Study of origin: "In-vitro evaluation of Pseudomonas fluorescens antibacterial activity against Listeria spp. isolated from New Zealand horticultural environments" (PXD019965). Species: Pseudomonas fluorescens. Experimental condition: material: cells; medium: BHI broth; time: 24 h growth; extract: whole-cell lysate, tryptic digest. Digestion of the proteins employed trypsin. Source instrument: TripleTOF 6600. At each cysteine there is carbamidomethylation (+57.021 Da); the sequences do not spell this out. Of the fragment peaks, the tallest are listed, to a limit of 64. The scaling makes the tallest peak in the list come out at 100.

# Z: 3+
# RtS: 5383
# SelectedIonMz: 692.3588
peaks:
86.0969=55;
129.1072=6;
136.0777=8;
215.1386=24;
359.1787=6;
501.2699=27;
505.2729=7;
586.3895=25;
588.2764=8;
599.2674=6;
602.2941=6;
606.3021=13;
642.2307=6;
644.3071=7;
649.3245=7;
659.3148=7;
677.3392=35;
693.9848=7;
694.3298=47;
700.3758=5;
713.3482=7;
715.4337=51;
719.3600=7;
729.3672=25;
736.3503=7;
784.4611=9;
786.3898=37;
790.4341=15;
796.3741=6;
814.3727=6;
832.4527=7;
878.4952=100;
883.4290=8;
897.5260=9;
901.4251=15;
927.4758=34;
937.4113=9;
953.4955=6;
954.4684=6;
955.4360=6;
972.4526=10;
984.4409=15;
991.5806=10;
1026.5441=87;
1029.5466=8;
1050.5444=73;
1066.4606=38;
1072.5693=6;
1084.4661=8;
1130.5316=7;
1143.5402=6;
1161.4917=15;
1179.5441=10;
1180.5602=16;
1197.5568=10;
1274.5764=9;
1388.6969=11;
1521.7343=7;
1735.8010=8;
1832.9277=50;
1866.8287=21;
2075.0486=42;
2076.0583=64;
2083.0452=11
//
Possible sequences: {"EISLSHCQEIYELLNVK": "90%"}
Mods: only the fixed ones
Mass error: +6.8 ppm
Matched intensity: 42%
Cleavages seen: 6 of 16
Protein: Arginine--tRNA ligase (argS, A0A5E6MZV7)
Residues: 235-251
Order not shown by the fragments: E1-I2, S3-Q8, L13-K17
Peak identities: 86.10 imm L/I, 136.08 imm Y, 215.14 a2, 586.39 y5, 649.32 b6-H2O, 715.43 y6, 878.50 y7, 937.41 b8-H2O, 955.44 b8, 991.58 y8, 1066.46 b9-H2O, 1084.47 b9, 1179.54 b10-H2O, 1197.56 b10, 1832.93 y15, 2075.05 parent, 2076.06 parent isotope
Further peaks fit a co-eluting peptide: AM(ox)LMHLTLVPYIATAGETK (3+, m/z 692.70): 713.35 b6, 790.43 y8, 927.48 b8, 953.50 y9, 1026.54 b9, 1050.54 y10